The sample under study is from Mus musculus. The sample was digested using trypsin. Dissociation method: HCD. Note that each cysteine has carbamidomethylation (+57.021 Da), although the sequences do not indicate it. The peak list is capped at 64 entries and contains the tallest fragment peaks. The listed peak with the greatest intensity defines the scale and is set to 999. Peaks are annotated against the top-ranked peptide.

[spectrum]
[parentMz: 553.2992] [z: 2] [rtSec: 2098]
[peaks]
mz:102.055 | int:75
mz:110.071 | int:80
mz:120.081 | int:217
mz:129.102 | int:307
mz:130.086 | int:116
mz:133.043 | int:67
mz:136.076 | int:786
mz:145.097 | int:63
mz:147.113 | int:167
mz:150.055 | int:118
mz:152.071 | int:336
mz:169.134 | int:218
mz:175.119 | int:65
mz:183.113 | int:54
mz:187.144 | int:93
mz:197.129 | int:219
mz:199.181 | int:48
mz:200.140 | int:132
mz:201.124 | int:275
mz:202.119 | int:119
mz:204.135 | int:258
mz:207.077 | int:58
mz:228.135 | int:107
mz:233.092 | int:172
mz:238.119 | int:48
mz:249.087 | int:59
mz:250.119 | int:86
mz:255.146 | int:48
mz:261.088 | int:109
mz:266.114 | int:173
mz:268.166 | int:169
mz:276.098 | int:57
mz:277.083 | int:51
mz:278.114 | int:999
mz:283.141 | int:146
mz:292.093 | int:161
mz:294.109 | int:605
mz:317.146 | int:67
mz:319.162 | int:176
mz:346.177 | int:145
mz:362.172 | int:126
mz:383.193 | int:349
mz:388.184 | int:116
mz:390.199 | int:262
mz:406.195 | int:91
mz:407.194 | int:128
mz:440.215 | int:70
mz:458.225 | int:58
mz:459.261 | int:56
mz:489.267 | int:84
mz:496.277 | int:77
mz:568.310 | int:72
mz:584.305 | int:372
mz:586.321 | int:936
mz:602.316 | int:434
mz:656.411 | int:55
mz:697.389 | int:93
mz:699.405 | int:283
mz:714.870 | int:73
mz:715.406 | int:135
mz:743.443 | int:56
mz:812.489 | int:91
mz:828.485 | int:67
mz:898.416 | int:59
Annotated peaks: no ion series assigned
Rank 1: unassigned